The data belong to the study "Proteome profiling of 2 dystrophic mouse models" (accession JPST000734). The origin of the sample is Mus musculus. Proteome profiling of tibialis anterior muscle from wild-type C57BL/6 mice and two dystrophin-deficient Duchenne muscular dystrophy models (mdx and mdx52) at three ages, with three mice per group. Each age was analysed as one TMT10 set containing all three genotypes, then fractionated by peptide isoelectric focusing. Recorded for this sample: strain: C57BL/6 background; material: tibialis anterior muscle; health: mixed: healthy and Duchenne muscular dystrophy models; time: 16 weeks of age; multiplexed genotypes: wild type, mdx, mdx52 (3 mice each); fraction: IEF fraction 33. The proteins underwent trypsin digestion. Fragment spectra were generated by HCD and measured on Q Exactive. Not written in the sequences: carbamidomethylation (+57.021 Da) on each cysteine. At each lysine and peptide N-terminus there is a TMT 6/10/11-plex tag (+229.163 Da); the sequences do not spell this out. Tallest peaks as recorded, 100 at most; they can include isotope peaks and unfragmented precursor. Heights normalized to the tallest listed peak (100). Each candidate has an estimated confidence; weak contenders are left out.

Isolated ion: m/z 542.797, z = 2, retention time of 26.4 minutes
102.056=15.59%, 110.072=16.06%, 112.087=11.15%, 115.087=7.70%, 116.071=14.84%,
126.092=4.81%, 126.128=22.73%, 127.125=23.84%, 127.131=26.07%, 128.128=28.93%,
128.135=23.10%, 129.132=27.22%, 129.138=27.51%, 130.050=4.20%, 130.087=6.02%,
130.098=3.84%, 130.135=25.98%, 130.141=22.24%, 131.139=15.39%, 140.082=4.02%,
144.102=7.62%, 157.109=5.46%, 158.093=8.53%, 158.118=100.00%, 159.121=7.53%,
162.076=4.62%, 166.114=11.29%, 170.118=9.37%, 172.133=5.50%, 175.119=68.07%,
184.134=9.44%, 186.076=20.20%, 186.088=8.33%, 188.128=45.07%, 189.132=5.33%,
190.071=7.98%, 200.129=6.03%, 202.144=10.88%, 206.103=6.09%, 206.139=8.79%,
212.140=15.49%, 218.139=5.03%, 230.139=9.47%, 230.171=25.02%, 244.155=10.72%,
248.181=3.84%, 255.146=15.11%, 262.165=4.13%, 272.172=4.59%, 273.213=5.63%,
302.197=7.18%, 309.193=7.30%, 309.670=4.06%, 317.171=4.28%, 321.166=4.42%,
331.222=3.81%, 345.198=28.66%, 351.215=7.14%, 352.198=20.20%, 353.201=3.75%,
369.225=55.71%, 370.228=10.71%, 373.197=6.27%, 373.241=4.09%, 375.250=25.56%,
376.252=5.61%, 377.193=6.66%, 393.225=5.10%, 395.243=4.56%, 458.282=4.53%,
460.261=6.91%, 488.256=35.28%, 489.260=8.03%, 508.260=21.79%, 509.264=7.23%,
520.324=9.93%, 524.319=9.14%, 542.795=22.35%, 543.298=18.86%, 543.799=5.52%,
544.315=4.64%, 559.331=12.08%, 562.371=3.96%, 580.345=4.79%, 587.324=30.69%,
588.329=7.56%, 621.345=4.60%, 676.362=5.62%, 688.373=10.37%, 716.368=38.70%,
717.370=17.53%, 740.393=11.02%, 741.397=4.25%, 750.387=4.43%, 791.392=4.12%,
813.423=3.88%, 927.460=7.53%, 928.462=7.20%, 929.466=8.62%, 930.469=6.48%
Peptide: DE(me)VEPPR
Assignment confidence: strong, 90%
Alternative assignments: none close
Modifications: methylation on E2
Molecular formula: C44[13C]4H78N11[15N]O16
Cleavages seen: 6 of 6
Measured neutral mass: 1083.579 Da
Order taken from the database: none
Ions assigned:
  102.06 Imm-E
  112.09 Imm-R-NH3
  126.13 reporter ion
  127.13 reporter ion
  127.13 reporter ion
  128.13 reporter ion
  128.14 reporter ion
  129.13 reporter ion
  129.14 reporter ion
  130.14 reporter ion
  130.14 reporter ion
  131.14 reporter ion
  157.11 y1-H2O+
  158.09 y1-NH3+
  175.12 y1+
  230.17 intact tag
  255.15 y2-NH3+
  272.17 y2+
  345.20 b1+
  351.22 y3-H2O+
  352.20 y3-NH3+
  353.20 y3-NH3+ iso1
  369.23 y3+
  370.23 y3+ iso1
  460.26 a2+
  488.26 b2+
  489.26 b2+ iso1
  542.80 prec++
  543.30 prec++ iso1
  543.80 prec++ iso2
  559.33 a3+
  587.32 b3+
  588.33 b3+ iso1
  688.37 a4+
  716.37 b4+
  717.37 b4+ iso1
  740.39 y6+
  741.40 y6+ iso1
  813.42 b5+